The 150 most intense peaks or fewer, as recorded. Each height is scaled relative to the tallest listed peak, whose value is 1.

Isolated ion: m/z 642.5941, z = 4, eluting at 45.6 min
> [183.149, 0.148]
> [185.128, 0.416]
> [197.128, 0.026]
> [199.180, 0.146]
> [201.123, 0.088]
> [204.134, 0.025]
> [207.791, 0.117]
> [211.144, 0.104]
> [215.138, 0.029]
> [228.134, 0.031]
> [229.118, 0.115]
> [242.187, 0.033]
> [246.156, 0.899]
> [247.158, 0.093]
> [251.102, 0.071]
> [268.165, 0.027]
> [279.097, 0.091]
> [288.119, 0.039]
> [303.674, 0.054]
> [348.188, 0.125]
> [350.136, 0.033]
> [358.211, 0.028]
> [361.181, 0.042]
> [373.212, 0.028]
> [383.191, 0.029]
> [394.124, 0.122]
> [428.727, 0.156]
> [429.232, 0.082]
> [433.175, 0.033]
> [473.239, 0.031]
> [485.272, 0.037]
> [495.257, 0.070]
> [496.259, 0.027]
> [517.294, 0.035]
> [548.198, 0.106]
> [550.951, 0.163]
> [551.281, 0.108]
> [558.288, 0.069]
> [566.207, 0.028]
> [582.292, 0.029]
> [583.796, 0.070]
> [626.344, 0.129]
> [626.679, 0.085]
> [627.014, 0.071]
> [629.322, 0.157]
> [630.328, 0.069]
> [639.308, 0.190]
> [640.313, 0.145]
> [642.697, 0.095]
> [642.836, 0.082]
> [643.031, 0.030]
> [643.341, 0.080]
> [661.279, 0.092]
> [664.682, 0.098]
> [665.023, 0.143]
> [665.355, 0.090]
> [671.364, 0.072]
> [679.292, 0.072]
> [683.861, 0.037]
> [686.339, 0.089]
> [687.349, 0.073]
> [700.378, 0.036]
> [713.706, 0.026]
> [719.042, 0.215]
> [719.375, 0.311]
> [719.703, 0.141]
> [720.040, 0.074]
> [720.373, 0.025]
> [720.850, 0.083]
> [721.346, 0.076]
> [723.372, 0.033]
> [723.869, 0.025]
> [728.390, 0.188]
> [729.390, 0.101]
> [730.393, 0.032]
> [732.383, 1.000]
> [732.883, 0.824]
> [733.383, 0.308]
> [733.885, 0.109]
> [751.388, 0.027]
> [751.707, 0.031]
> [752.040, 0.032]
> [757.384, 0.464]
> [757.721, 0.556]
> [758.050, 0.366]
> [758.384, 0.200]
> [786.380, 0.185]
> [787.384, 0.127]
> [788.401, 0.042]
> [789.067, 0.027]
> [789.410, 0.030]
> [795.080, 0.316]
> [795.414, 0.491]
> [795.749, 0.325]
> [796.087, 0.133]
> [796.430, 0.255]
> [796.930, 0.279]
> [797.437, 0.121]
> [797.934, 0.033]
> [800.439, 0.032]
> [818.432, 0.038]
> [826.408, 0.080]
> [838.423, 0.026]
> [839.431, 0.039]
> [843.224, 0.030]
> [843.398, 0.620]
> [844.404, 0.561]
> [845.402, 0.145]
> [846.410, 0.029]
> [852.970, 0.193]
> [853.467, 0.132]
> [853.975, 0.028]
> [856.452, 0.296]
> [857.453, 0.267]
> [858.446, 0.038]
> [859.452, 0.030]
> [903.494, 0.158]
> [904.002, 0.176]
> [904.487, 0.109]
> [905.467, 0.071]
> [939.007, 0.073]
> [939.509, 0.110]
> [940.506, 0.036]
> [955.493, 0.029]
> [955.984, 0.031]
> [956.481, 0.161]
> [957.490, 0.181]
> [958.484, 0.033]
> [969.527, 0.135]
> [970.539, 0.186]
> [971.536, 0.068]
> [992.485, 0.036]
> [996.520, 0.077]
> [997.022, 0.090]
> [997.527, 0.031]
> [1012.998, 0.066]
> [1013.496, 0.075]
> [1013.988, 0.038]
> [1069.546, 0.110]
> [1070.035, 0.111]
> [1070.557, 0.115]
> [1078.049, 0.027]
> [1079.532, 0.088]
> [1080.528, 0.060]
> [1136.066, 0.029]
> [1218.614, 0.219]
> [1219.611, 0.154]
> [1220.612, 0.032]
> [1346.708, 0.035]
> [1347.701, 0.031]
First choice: ALIDYDATLKPSLSSAGFVTRDAR, 0.99
Modifications: none
Formula: C113H183N31O37
Calculated mass: 2566.3391 Da
Mass error: +3.2 ppm
Share of listed intensity explained: 56%
Bonds covered: 13 of 23
From protein: Small ribosomal subunit protein uS9 (rpsI, A0A0J5WJ52)
Position in protein: 86-109
Precursor neutral mass: 2566.347 Da
Residues whose order the peaks leave open: A1-L2, S12-L13, S14-R21, A23-R24
Identified fragments: 185.128 = b2 | 197.128 = int(TL-H2O) | 201.123 = int(SL) | 215.138 = int(TL) | 229.118 = int(ID) | 242.187 = int(LK) | 246.156 = y2 | 247.158 = y2 M+1 | 251.102 = int(DY-CO) | 279.097 = int(DY) | 288.119 = int(DAT) | 350.136 = int(YDA) | 361.181 = y3 | 394.124 = int(DYD) | 558.288 = b5-H2O | 583.796 = y11 2+ | 626.344 = y18 3+ | 626.679 = y18 3+ M+1 | 627.014 = y18 3+ M+2 | 664.682 = y19 3+ | 665.023 = y19 3+ M+1 | 665.355 = y19 3+ M+2 | 683.861 = y13 2+ | 700.378 = y6-NH3 | 719.042 = y20 3+ | 719.375 = y20 3+ M+1 | 719.703 = y20 3+ M+2 | 720.040 = y20 3+ M+3 | 723.372 = y14-H2O 2+ | 723.869 = y14-H2O 2+ M+1 | 732.383 = y14 2+ | 732.883 = y14 2+ M+1 | 733.383 = y14 2+ M+2 | 733.885 = y14 2+ M+3 | 757.384 = y21 3+ | 757.721 = y21 3+ M+1 | 758.050 = y21 3+ M+2 | 758.384 = y21 3+ M+3 | 795.080 = y22 3+ | 795.414 = y22 3+ M+1 | 795.749 = y22 3+ M+2 | 796.087 = y22 3+ M+3 | 796.430 = y15 2+ | 796.930 = y15 2+ M+1 | 797.437 = y15 2+ M+2 | 797.934 = y15 2+ M+3 | 852.970 = y16 2+ | 853.467 = y16 2+ M+1 | 853.975 = y16 2+ M+2 | 903.494 = y17 2+ | 904.002 = y17 2+ M+1 | 939.007 = y18 2+ | 939.509 = y18 2+ M+1 | 996.520 = y19 2+ | 997.022 = y19 2+ M+1 | 997.527 = y19 2+ M+2 | 1069.546 = y20-NH3 2+ | 1078.049 = y20 2+
Likely also present: AVSKGDAVQLIGFGSFGSGK (3+), giving 204.134 = y2 | 348.188 = y4 | 495.257 = y5 | 629.322 = b7 | 639.308 = y7 | 728.390 = b8 | 786.380 = y8 | 843.398 = y9 | 856.452 = b9 | 956.481 = y10 | 969.527 = b10

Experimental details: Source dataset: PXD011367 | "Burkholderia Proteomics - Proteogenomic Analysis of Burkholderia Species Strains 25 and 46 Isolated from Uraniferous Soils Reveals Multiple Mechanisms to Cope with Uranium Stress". The sample originates from Burkholderia sp. H5.7(2011). The protein sample was treated with trypsin for digestion. Acquisition instrument: Q Exactive.